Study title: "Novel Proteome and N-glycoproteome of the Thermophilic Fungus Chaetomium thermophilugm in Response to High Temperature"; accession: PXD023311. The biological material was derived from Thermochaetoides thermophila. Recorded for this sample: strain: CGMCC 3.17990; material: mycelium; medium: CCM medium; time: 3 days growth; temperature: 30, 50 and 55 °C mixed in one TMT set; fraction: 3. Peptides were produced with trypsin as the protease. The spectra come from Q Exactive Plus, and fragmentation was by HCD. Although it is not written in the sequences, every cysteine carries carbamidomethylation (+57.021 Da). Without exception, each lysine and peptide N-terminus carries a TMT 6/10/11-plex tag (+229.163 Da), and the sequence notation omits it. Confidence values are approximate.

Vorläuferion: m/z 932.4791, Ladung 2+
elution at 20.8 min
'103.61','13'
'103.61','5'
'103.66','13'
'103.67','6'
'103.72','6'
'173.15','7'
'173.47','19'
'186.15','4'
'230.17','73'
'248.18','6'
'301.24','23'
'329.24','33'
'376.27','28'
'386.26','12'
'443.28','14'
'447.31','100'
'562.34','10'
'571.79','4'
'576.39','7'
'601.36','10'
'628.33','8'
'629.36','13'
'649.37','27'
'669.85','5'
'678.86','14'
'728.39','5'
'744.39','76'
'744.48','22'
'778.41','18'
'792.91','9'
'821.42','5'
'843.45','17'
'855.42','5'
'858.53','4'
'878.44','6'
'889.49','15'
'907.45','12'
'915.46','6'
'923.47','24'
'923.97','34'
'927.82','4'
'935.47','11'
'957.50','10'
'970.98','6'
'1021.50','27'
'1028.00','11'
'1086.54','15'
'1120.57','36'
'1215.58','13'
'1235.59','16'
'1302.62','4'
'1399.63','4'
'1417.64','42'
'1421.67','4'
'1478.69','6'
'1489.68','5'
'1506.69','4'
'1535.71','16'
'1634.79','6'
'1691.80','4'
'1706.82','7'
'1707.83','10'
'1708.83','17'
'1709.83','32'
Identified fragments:
376.27: y1 +K
447.31: y2 +A
562.34: y3 +D
649.37: y4 +S
778.41: y5 +E
907.45: y6 +E
1021.50: y7 +N
1120.57: y8 +V
1235.59: y9 +D
1421.67: y10 +W
1478.69: y11 +G
1535.71: y12 +G
329.24: b1 +V
386.26: b2 +G
443.28: b3 +G
629.36: b4 +W
744.39: b5 +D
843.45: b6 +V
957.50: b7 +N
1086.54: b8 +E
1215.58: b9 +E
1302.62: b10 +S
1417.64: b11 +D
1399.63: b11-18
301.24: a1
601.36: a4
923.47: precursor-18(2+)
923.97: precursor-17(2+)
230.17: whole tag
Best match: VGGWDVNEESDAK
Match confidence: 99%
Calculated mass: 1862.9416 Da; Backbone bonds with an ion: 12 of 12; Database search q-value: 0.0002; Taxon: Chaetomium thermophilum; Residues the ladder does not order: none